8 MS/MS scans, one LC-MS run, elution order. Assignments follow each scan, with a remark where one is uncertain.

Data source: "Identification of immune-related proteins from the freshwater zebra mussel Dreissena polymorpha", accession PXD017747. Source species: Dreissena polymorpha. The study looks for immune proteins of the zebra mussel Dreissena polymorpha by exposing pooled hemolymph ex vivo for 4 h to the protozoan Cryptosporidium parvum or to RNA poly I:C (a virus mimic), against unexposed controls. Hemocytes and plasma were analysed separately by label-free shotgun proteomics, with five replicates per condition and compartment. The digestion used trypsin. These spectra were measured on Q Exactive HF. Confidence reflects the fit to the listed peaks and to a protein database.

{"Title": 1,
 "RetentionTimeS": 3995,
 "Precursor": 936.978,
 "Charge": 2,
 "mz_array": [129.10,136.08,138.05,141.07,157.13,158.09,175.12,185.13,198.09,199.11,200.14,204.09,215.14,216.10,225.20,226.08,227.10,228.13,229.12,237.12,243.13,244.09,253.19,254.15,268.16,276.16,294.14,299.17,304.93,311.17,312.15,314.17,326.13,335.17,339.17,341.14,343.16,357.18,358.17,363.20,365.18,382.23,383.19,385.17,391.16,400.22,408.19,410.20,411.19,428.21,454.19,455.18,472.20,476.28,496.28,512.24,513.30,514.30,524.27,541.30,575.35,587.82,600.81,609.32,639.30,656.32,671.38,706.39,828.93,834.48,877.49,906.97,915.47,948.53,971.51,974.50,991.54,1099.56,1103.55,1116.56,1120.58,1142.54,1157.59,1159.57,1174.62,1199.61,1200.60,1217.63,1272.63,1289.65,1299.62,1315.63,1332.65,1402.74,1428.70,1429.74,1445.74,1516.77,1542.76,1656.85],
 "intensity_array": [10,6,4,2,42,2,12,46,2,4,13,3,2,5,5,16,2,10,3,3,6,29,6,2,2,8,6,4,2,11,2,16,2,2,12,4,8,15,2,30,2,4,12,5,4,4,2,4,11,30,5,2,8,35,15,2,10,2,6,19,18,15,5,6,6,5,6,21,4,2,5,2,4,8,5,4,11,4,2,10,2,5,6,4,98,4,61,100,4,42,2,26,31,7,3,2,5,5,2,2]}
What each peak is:
175.12: y1
276.16: y2
363.20: y3
476.28: y4
575.35: y5
706.39: y6
877.49: y7
991.54: y8
496.28: y8(2+)
1120.58: y9
1217.63: y10
609.32: y10(2+)
1332.65: y11
1445.74: y12
185.13: b2
314.17: b3
428.21: b4
541.30: b5
656.32: b6
158.09: y1-NH3
974.50: y8-NH3
1103.55: y9-NH3
1199.61: y10-H2O
1200.60: y10-NH3
600.81: y10-NH3(2+)
1315.63: y11-NH3
1428.70: y12-NH3
1542.76: y13-NH3
410.20: b4-H2O
411.19: b4-NH3
524.27: b5-NH3
639.30: b6-NH3
157.13: a2
400.22: a4
513.30: a5
199.11: internal PE-CO
200.14: internal NI-CO
215.14: internal LE-CO
216.10: internal EN-CO
226.08: internal EN-H2O
227.10: internal PE
228.13: internal NI
229.12: internal ID
243.13: internal LE
244.09: internal EN
339.17: internal LEN-H2O
341.14: internal PEN
343.16: internal NID
357.18: internal LEN
472.20: internal ENID
512.24: internal PENK[Carbamyl]
Assignment: ALENIDPENK[Carbamyl]MVLSTR
P(correct): 0.90
Modified residues: carbamylation on K10
Matched intensity: 68%
Bond coverage: 14 of 15
Observed mass: 1871.941 Da
Order not shown by the fragments: A1-L2

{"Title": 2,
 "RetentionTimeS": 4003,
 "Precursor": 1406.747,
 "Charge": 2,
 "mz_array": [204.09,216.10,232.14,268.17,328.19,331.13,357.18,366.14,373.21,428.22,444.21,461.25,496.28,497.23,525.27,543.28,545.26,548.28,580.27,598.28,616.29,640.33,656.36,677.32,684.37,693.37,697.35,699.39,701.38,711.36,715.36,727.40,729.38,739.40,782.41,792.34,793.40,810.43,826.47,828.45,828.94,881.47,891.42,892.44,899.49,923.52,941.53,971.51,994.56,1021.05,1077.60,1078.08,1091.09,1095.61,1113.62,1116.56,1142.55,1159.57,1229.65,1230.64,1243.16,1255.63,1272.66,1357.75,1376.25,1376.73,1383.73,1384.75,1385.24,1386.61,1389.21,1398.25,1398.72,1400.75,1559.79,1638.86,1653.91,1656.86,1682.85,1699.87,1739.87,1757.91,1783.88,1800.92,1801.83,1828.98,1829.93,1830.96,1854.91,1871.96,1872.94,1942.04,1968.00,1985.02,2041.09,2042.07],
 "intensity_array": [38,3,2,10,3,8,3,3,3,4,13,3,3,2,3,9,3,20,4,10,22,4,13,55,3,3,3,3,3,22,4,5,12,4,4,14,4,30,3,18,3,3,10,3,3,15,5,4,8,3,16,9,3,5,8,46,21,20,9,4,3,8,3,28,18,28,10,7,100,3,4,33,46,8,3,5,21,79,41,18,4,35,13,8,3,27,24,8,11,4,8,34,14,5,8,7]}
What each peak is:
232.14: y2
461.25: y4
548.28: y5
677.32: y6
792.34: y7
891.42: y8
1159.57: y10
1272.66: y11
1400.75: y12
1699.87: y15
1800.92: y16
1871.96: y17
1985.02: y18
373.21: b4
616.29: b6
729.38: b7
828.45: b8
941.53: b9
1113.62: b11
1653.91: b16
1142.55: y10-NH3
1255.63: y11-NH3
1383.73: y12-NH3
793.40: y14-NH3(2+)
1682.85: y15-NH3
1783.88: y16-NH3
892.44: y16-NH3(2+)
1854.91: y17-NH3
1968.00: y18-NH3
268.17: b3-H2O
598.28: b6-H2O
711.36: b7-H2O
810.43: b8-H2O
923.52: b9-H2O
994.56: b10-H2O
1095.61: b11-H2O
701.38: a7
216.10: internal SQ
331.13: internal SQD
357.18: internal QDL
428.22: internal PSDK
444.21: internal ISQD
Assignment: ATISQDLVLATPSDKLPK[Carbamyl]VDESTQGR
P(correct): 0.70
Observed mass: 2811.479 Da

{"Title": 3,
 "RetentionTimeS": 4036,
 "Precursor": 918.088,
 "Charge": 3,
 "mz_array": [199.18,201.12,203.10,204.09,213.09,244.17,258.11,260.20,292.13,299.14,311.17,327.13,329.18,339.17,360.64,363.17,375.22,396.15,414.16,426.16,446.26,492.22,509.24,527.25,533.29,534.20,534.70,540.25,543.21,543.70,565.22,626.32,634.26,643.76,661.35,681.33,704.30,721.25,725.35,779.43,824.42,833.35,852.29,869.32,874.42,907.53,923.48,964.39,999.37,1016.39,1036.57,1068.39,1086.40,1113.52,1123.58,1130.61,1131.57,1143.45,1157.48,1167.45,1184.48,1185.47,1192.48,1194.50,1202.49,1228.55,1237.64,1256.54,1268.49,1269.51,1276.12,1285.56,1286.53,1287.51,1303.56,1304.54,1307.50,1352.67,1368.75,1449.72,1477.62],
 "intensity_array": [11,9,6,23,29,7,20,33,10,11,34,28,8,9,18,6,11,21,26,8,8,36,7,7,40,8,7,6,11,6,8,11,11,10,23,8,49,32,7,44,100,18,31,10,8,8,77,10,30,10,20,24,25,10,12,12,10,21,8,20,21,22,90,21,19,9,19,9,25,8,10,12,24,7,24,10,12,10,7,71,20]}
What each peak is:
260.20: y2
375.22: y3
446.26: y4
533.29: y5
661.35: y6
824.42: y7
923.48: y8
1036.57: y9
1237.64: y11
1352.67: y12
1449.72: y13
725.35: y13(2+)
869.32: b8
1016.39: b9
1202.49: b11
721.25: b7-NH3
360.64: b7-H2O(2+)
852.29: b8-NH3
426.16: b8-H2O(2+)
999.37: b9-NH3
1086.40: b10-NH3
543.21: b10-H2O(2+)
543.70: b10-NH3(2+)
1184.48: b11-H2O
1185.47: b11-NH3
1286.53: b12-NH3
643.76: b12-NH3(2+)
201.12: internal VT
213.09: internal PD
292.13: internal YQ
327.13: internal PDN
414.16: internal PDNS
527.25: internal PDNSL
Assignment: QDGGGEH[Carbamidomethyl]MFSVTPDNSLVYQSADLK
P(correct): 0.60
Competing matches: QDGGGE[Carbamidomethyl]HMFSVTPDNSLVYQSADLK (confidence 0.05); QD[Carbamidomethyl]GGGEHMFSVTPDNSLVYQSADLK (confidence 0.05)
The site of the modification is ambiguous.
Observed mass: 2751.242 Da

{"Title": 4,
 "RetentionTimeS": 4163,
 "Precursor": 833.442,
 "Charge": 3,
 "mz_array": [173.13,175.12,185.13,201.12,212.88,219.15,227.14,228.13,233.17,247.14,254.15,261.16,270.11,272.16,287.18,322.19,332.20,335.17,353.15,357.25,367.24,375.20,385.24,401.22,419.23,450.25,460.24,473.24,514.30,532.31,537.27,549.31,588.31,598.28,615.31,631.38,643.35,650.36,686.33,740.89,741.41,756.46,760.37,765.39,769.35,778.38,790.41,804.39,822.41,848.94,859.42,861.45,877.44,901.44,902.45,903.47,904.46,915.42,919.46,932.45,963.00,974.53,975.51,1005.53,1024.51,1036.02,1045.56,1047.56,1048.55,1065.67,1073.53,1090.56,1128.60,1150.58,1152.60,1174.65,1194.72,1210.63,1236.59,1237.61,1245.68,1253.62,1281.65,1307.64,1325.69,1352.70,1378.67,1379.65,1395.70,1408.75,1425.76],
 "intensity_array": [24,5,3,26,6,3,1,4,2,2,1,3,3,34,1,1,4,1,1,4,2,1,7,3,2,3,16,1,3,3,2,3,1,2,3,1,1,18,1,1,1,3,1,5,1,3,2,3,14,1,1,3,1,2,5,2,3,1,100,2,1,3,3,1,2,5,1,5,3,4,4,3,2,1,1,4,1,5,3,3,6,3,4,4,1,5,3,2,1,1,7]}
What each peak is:
175.12: y1
322.19: y2
450.25: y3
549.31: y4
650.36: y5
765.39: y6
822.41: y7
919.46: y8
460.24: y8(2+)
1090.56: y9
1253.62: y10
1395.70: y12
201.12: b2
272.16: b3
385.24: b4
532.31: b5
631.38: b6
975.51: b9
1174.65: b11
1245.68: b12
1408.75: b13
804.39: y7-H2O
901.44: y8-H2O
902.45: y8-NH3
1073.53: y9-NH3
537.27: y9-NH3(2+)
1236.59: y10-NH3
1307.64: y11-NH3
1378.67: y12-NH3
861.45: y15-H2O(2+)
1048.55: y18-H2O(2+)
254.15: b3-H2O
367.24: b4-H2O
514.30: b5-H2O
173.13: a2
357.25: a4
185.13: internal IA
219.15: internal FV-CO
228.13: internal VQ
233.17: internal IF-CO
247.14: internal FV
261.16: internal IF
270.11: internal PGD
332.20: internal AIF
335.17: internal YK[Carbamyl]
375.20: internal FVQ
473.24: internal QTDK
598.28: internal PGDTVQ
1237.61: y10-NH3 M+1
Assignment: SIAIFVQTDKAAYK[Carbamyl]PGDTVQFR
P(correct): 0.90
Modified residues: carbamylation on K14
Matched intensity: 79%
Bond coverage: 18 of 21
Observed mass: 2497.304 Da
Order not shown by the fragments: S1-I2, Q7-D9

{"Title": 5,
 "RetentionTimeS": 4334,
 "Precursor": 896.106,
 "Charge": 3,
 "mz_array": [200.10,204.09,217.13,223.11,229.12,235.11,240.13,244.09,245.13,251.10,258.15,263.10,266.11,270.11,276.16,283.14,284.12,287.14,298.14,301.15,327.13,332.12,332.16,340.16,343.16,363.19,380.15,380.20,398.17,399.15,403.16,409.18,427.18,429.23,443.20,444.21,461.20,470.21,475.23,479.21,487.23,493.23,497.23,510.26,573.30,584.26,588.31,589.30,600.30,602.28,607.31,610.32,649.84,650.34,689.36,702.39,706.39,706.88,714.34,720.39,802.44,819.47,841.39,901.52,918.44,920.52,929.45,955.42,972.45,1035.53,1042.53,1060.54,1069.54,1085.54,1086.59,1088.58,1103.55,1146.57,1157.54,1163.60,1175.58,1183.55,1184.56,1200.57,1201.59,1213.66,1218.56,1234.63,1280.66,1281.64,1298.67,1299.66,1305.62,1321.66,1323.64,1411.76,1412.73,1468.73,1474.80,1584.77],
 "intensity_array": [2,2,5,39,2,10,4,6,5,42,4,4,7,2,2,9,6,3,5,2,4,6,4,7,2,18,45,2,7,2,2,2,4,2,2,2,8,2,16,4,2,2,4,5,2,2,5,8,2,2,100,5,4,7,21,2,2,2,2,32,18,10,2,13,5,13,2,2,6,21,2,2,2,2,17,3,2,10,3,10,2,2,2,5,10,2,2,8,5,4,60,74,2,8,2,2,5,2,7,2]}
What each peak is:
276.16: y2
363.19: y3
510.26: y4
607.31: y5
720.39: y6
819.47: y7
920.52: y8
1035.53: y9
1163.60: y10
1234.63: y11
1321.66: y12
1468.73: y13
301.15: b2
1103.55: b9
258.15: y2-H2O
493.23: y4-NH3
589.30: y5-H2O
702.39: y6-H2O
1146.57: y10-NH3
573.30: y10-H2O(2+)
283.14: b2-H2O
284.12: b2-NH3
340.16: b3-H2O
487.23: b4-H2O
972.45: b8-H2O
1085.54: b9-H2O
1200.57: b10-H2O
287.14: internal SAQ
332.16: internal PFS
343.16: internal NID
429.23: internal DTVL
444.21: internal QDTV
461.20: internal PFSE
Assignment: EK[Carbamyl]GFNKENIDFSAQDTVLPFSEK
P(correct): 0.90
Modified residues: carbamylation on K2
Matched intensity: 37%
Bond coverage: 14 of 22
Observed mass: 2685.296 Da
Order not shown by the fragments: E1-K2, G3-I9, E22-K23

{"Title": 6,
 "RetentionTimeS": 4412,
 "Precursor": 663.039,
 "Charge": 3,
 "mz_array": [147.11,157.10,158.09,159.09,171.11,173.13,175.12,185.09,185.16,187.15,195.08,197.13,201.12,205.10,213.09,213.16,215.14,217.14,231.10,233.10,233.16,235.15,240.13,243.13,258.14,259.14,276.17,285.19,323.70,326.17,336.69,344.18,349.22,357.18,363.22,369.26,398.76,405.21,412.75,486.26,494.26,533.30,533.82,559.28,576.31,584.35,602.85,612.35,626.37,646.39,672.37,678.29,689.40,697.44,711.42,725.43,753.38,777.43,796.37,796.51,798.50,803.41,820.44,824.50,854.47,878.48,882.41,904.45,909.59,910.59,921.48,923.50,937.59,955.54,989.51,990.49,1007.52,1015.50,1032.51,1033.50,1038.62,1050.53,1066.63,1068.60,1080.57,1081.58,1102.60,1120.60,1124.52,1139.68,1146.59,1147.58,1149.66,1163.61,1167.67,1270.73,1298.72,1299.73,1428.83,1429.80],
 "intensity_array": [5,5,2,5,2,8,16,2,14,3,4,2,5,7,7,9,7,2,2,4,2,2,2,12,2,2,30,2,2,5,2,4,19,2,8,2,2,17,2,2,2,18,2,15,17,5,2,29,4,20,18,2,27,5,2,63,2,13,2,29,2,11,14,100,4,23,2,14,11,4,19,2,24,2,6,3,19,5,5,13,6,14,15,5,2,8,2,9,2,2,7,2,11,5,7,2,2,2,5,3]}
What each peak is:
175.12: y1
276.17: y2
405.21: y3
576.31: y4
689.40: y5
820.44: y6
921.48: y7
1050.53: y8
1163.61: y9
213.16: b2
369.26: b3
612.35: b5
725.43: b6
363.22: b6(2+)
824.50: b7
412.75: b7(2+)
937.59: b8
1066.63: b9
533.82: b9(2+)
1167.67: b10
584.35: b10(2+)
1298.72: b11
158.09: y1-NH3
259.14: y2-NH3
559.28: y4-NH3
672.37: y5-NH3
336.69: y5-NH3(2+)
803.41: y6-NH3
904.45: y7-NH3
1032.51: y8-H2O
1033.50: y8-NH3
1146.59: y9-NH3
1149.66: b10-H2O
185.16: a2
697.44: a6
796.51: a7
909.59: a8
1139.68: a10
1270.73: a11
205.10: internal TM-CO
213.09: internal ET-H2O
215.14: internal EL-CO
231.10: internal ET
233.10: internal TM
243.13: internal EL
285.19: internal LK[Carbamyl]
326.17: internal IET-H2O
344.18: internal IET
357.18: internal NEL
Assignment: VLRNELVIETMLK[Carbamyl]ETR
P(correct): 0.90
Modified residues: carbamylation on K13
Matched intensity: 71%
Bond coverage: 13 of 15
Observed mass: 1986.095 Da
Order not shown by the fragments: V1-L2, N4-E5

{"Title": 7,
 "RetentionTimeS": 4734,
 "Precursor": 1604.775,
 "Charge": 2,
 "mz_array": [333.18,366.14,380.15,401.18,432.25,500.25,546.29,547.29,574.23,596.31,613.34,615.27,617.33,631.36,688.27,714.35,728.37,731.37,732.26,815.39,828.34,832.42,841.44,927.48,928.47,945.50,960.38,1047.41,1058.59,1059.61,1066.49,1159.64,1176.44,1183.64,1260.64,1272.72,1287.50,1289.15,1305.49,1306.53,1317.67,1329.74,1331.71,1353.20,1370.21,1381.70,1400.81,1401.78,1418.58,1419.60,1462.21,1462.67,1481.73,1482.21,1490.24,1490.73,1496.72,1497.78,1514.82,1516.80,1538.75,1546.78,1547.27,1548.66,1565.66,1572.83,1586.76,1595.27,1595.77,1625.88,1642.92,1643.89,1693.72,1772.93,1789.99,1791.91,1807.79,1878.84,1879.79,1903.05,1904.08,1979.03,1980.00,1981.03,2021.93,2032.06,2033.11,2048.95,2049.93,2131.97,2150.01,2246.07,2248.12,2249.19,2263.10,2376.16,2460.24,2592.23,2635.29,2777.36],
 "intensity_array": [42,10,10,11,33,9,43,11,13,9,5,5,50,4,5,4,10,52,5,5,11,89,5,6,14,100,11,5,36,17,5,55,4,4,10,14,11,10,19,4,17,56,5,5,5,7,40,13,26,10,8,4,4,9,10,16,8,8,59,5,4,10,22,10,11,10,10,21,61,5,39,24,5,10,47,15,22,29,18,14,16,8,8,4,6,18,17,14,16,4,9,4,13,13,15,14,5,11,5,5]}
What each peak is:
333.18: y3
432.25: y4
546.29: y5
617.33: y6
731.37: y7
832.42: y8
945.50: y9
1058.59: y10
1159.64: y11
1272.72: y12
1329.74: y13
1514.82: y15
1642.92: y16
1789.99: y17
1903.05: y18
1260.64: y24(2+)
1289.15: y25(2+)
1317.67: y26(2+)
1353.20: y27(2+)
1381.70: y28(2+)
1490.24: y30(2+)
1546.78: y31(2+)
574.23: b6
688.27: b8
960.38: b11
1047.41: b12
1176.44: b13
1305.49: b14
1418.58: b15
1565.66: b16
1693.72: b17
1807.79: b18
1878.84: b19
2048.95: b21
2150.01: b22
2263.10: b23
2376.16: b24
714.35: y7-NH3
815.39: y8-NH3
927.48: y9-H2O
928.47: y9-NH3
1497.78: y15-NH3
1625.88: y16-NH3
1772.93: y17-NH3
1481.73: y30-NH3(2+)
828.34: b10-H2O
1287.50: b14-H2O
1548.66: b16-NH3
2131.97: b22-H2O
1066.49: b22-H2O(2+)
2246.07: b23-NH3
1595.27: parent-H2O(2+)
1595.77: parent-NH3(2+)
401.18: internal TNAN
1482.21: y30-NH3(2+) M+1
Assignment: DLGC[Carbamidomethyl]GAGGGTNSEEIFKNAGLTILTNANVDAK via the M+1 peak
P(correct): 0.90
Modified residues: carbamidomethylation on C4
Matched intensity: 72%
Bond coverage: 26 of 31
Observed mass: 3207.535 Da (M+1 peak)
Order not shown by the fragments: G3-C4, G9-N11, D30-K32

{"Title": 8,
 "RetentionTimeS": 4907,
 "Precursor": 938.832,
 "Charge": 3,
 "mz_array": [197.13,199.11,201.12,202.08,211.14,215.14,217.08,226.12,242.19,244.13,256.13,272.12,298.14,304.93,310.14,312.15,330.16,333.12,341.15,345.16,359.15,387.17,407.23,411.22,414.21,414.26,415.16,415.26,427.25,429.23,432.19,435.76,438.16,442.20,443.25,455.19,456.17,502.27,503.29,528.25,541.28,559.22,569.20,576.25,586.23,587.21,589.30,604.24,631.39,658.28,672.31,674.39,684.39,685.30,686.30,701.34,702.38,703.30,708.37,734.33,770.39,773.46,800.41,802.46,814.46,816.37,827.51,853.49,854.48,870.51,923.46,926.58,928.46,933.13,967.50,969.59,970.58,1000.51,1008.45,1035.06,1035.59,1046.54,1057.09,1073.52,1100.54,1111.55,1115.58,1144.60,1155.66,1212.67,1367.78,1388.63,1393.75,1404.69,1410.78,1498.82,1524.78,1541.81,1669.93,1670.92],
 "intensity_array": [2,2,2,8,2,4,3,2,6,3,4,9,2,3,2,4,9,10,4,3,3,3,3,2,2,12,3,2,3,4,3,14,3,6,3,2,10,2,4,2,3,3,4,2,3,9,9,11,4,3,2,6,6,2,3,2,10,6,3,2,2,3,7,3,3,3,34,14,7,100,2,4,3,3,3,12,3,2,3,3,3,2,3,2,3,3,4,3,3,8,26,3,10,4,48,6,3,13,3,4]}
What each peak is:
503.29: y4
674.39: y5
773.46: y6
870.51: y7
435.76: y7(2+)
969.59: y8
1155.66: y9
1212.67: y10
1410.78: y12
1541.81: y13
1669.93: y14
272.12: b3
359.15: b4
604.24: b6
703.30: b7
1404.69: b13
853.49: y7-NH3
427.25: y7-NH3(2+)
1393.75: y12-NH3
1524.78: y13-NH3
341.15: b4-H2O
455.19: b5-H2O
456.17: b5-NH3
586.23: b6-H2O
587.21: b6-NH3
685.30: b7-H2O
244.13: a3
197.13: internal VP
199.11: internal PT
201.12: internal IS
202.08: internal SN
217.08: internal SE
242.19: internal IK
256.13: internal PTG
312.15: internal ISE-H2O
330.16: internal ISE
333.12: internal SNM
345.16: internal NMV
387.17: internal MPTG
429.23: internal VISE
432.19: internal VSNM
442.20: internal PTGW
443.25: internal ISEI
502.27: internal EIKM
541.28: internal PTGWV
Assignment: DGVSNMVISEIKMPTGWVPVK[Carbamyl]QSLR
P(correct): 0.90
Modified residues: carbamylation on K21
Matched intensity: 61%
Bond coverage: 14 of 24
Observed mass: 2813.474 Da
Order not shown by the fragments: D1-V3, N5-M6, I8-I11, P14-T15, Q22-R25